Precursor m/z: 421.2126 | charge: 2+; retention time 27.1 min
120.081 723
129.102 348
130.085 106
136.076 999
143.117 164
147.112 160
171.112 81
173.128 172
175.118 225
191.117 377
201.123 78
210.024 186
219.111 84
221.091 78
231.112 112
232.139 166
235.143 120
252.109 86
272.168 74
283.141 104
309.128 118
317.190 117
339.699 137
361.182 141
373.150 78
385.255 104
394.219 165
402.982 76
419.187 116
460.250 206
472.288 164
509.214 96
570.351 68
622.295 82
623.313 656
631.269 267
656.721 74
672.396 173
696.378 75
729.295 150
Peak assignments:
- F immonium, 120.081
- Y immonium, 136.076
- y1, 175.118
- a2, 191.117
- b2, 219.111
- y2, 232.139
- y3, 361.182
- y4, 460.250
- y5, 623.313
Interpretation: AFYVEGR (95%)
Error: -2.8 ppm | Intensity explained: 48% | Backbone bonds with an ion: 5 of 6 | Precursor neutral mass: 840.411 Da

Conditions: Protease: trypsin. Instrument = LTQ Orbitrap Elite; fragmentation = HCD.